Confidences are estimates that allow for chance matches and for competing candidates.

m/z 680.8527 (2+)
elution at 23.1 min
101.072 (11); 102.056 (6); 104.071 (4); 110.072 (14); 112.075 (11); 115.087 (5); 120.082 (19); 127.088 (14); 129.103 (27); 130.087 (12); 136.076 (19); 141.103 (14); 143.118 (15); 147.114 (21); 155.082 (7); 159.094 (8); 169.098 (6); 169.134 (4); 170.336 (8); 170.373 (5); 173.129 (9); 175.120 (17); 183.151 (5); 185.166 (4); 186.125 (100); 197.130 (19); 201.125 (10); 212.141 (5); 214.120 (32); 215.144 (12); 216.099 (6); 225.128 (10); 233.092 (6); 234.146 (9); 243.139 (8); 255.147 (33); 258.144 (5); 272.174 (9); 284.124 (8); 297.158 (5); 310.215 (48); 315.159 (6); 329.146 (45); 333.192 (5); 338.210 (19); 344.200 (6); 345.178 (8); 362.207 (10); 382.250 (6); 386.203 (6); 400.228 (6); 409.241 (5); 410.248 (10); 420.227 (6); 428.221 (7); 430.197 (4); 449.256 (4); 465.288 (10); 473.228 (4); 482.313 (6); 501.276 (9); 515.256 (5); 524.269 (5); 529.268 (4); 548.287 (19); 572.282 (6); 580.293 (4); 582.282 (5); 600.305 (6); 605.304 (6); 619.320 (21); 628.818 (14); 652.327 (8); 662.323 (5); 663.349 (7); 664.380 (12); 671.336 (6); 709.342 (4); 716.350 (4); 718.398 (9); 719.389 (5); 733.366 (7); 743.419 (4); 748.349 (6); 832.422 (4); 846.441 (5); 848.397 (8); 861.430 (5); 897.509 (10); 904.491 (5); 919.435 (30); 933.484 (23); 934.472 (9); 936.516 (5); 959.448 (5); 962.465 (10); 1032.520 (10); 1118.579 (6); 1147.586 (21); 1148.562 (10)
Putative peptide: [Carbamidomethyl]-GVDVSQVAWQSK, moderate, 70%
Peak annotations: 101.07 -> imm(Q), 129.10 -> y1-H2O, 130.09 -> y1-NH3, 147.11 -> y1, 159.09 -> imm(W), 186.13 -> a2, 214.12 -> b2, 234.15 -> y2, 329.15 -> b3, 344.20 -> y3-H2O, 345.18 -> y3-NH3, 362.21 -> y3, 386.20 -> internal SQVA, 428.22 -> b4, 430.20 -> internal DVSQ, 515.26 -> b5, 548.29 -> y4, 619.32 -> y5, 718.40 -> y6, 846.44 -> y7, 933.48 -> y8, 1147.59 -> y10

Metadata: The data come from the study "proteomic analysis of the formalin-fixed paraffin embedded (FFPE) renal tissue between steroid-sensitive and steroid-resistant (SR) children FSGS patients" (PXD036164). Material from Homo sapiens was analysed. Experimental condition: material: kidney biopsy, formalin-fixed paraffin-embedded; clinical group: focal segmental glomerulosclerosis (children). Enzyme used for proteolysis: trypsin. Measured on Q Exactive HF (HCD).